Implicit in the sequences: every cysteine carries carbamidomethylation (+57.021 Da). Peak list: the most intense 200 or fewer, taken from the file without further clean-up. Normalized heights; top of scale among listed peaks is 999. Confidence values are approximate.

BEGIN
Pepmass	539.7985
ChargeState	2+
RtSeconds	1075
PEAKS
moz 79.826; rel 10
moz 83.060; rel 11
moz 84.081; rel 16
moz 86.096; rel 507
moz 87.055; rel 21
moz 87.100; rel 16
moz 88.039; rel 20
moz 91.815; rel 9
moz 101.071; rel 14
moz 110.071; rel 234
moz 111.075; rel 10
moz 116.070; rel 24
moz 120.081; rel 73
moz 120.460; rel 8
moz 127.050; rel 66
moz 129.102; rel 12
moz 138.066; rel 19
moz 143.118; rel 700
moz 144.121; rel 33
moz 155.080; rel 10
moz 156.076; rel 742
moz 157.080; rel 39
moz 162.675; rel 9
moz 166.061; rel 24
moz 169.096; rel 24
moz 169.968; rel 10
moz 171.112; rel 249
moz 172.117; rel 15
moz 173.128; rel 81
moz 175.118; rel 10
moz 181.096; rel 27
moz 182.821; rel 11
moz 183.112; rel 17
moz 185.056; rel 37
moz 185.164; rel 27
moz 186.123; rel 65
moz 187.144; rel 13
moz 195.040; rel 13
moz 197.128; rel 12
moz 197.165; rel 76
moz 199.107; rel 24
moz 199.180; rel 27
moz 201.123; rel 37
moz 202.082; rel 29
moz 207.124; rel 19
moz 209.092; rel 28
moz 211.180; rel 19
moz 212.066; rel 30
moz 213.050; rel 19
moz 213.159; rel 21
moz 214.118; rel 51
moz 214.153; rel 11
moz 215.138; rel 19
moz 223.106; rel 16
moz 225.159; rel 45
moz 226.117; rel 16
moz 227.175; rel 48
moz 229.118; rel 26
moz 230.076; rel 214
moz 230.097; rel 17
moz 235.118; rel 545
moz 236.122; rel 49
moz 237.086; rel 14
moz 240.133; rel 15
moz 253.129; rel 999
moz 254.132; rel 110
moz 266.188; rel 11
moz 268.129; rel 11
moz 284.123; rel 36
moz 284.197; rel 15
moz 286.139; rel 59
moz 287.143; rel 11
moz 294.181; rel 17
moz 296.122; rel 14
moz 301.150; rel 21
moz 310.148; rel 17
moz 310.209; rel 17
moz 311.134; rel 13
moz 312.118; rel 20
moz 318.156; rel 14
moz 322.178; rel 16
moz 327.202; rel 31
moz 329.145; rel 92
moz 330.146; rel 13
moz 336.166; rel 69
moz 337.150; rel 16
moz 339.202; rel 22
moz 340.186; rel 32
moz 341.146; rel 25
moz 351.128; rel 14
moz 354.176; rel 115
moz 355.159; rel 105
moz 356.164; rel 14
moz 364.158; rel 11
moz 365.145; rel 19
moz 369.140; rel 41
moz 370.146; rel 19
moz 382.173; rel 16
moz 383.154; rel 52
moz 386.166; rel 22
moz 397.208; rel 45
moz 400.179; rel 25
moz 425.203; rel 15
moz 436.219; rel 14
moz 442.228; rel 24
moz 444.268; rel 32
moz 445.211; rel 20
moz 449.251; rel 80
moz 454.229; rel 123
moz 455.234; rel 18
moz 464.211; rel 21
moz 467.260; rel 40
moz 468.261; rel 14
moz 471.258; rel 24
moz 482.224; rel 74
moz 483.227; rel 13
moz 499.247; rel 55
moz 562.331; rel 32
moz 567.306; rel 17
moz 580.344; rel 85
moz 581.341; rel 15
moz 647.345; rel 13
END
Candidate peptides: {"GLDNVILTPH": "99%"}
Formula: C48H79N13O15; Theoretical neutral mass: 1077.5819 Da; Bond coverage: 8 of 9; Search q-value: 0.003; Peptide ends: one end was not made by the enzyme; Residues whose order the peaks leave open: G1-L2
Fragment ions: 156.076 y1, 253.129 y2, 354.176 y3, 467.260 y4, 580.344 y5, 171.112 b2, 286.139 b3, 400.179 b4, 499.247 b5, 138.066 y1-H2O, 235.118 y2-H2O, 336.166 y3-H2O, 449.251 y4-H2O, 562.331 y5-H2O, 268.129 b3-H2O, 382.173 b4-H2O, 383.154 b4-NH3, 482.224 b5-NH3, 143.118 a2, 471.258 a5, 181.096 int TP-H2O, 185.164 int VI-CO, 186.123 int NV-CO, 187.144 int LT-CO, 197.128 int LT-H2O, 199.107 int TP, 199.180 int IL-CO, 201.123 int LD-CO, 202.082 int DN-CO, 213.159 int VI, 214.118 int NV, 215.138 int LT, 227.175 int IL, 229.118 int LD, 230.076 int DN, 327.202 int NVI, 329.145 int DNV, 442.228 int LDNV, 86.096 immonium L/I, 87.055 immonium N, 88.039 immonium D, 110.071 immonium H, 87.100 immonium L/I isotope, 111.075 immonium H isotope, 144.121 a2 isotope, 157.080 y1 isotope, 172.117 b2 isotope, 236.122 y2-H2O isotope, 254.132 y2 isotope, 287.143 b3 isotope, 330.146 int DNV isotope, 468.261 y4 isotope, 483.227 b5-NH3 isotope

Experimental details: Cleaved with trypsin. Instrument: Q Exactive (fragmentation by HCD).